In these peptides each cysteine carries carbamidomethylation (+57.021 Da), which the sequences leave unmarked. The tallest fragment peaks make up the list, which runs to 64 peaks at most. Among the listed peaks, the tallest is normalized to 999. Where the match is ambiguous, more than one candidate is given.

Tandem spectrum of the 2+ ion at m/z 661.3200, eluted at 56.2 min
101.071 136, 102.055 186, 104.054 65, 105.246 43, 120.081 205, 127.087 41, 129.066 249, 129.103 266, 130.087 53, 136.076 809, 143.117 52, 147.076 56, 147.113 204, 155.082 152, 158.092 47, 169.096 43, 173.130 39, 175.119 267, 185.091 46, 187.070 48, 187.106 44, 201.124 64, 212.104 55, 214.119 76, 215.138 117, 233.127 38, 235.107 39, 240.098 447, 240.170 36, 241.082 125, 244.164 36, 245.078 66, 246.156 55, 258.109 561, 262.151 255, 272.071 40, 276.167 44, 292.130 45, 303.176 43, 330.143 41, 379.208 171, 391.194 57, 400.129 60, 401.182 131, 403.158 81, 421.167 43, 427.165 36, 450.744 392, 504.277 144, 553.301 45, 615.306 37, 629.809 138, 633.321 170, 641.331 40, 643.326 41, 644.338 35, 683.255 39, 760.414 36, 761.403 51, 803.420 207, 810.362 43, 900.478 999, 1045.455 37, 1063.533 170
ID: EQYPGIEIESR picked at isotope +1
Probability correct: 0.90
Modified residues: none
Elemental formula: C57H89N15O21
Calculated monoisotopic mass: 1319.6357 Da
Matched intensity: 63%
Bonds covered: 8 of 10
Taxon: Homo sapiens
Measured neutral mass: 1320.625 Da (M+1 peak)
Assigned peaks:
mz,ion
101.07,imm(Q)
102.06,a1
127.09,internal PG-CO
136.08,imm(Y)
155.08,internal PG
158.09,y1-NH3
175.12,y1
240.10,b2-H2O
241.08,b2-NH3
258.11,b2
262.15,y2
292.13,internal QY
391.19,y3
403.16,b3-H2O
450.74,y8++
504.28,y4
615.31,y5-H2O
633.32,y5
803.42,y7
900.48,y8
1063.53,y9

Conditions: The sample originates from Homo sapiens. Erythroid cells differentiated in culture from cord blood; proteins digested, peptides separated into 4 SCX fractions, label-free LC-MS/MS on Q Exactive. The sample: material: erythroid cells differentiated from umbilical cord blood; fraction: SCX fraction 2; method: label-free, Q Exactive. Protease for the digest: trypsin. Precursors were fragmented using HCD.